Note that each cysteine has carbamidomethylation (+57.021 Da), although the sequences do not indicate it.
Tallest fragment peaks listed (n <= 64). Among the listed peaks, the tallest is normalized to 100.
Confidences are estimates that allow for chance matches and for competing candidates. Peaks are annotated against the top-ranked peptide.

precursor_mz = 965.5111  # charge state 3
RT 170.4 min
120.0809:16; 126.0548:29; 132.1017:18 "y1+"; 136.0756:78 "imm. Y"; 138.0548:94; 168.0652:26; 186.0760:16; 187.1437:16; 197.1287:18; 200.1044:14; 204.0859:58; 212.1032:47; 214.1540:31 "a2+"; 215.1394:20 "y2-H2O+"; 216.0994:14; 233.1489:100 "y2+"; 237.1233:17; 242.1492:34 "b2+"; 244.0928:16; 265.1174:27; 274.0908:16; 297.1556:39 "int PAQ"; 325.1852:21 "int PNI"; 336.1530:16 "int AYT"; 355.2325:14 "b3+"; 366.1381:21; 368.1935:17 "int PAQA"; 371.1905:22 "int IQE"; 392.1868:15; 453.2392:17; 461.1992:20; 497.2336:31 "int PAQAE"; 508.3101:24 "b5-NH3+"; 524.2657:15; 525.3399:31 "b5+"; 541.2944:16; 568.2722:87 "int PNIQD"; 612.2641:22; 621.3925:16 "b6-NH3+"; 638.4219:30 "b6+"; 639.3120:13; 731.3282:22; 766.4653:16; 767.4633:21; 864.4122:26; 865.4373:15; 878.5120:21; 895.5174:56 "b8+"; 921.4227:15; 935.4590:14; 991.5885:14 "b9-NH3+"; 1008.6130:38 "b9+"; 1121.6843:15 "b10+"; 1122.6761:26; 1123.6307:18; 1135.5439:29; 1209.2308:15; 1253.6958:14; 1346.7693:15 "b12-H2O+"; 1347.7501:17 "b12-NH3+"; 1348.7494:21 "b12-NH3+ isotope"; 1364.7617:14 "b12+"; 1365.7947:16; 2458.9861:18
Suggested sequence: QILLGIQELLNEPNIQDPAQAEAYTI
Chance of being right: 90%
Chemical formula: C129H208N32O43 | Mass error: +1.4 ppm | Share of listed intensity explained: 49% | Bond coverage: 10 of 25 | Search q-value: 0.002 | Source protein: SUMO-conjugating enzyme UBC9 (UBE2I, P63279) | Neutral mass: 2893.511 Da

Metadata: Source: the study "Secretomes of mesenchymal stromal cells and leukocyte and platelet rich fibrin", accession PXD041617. Origin (species): Homo sapiens. The study compares the secreted proteome of human bone marrow mesenchymal stromal cells with that of leukocyte- and platelet-rich fibrin, an established growth-factor therapy, in the context of wound healing and regeneration. Conditioned media from three donors per group were analysed by label-free quantitative proteomics, with an additional pooled sample per group. Experimental condition: material: L-PRF conditioned medium; extract: conditioned medium, 3 kDa ultrafiltration. Protease used: trypsin. Instrument: LTQ Orbitrap Elite, HCD.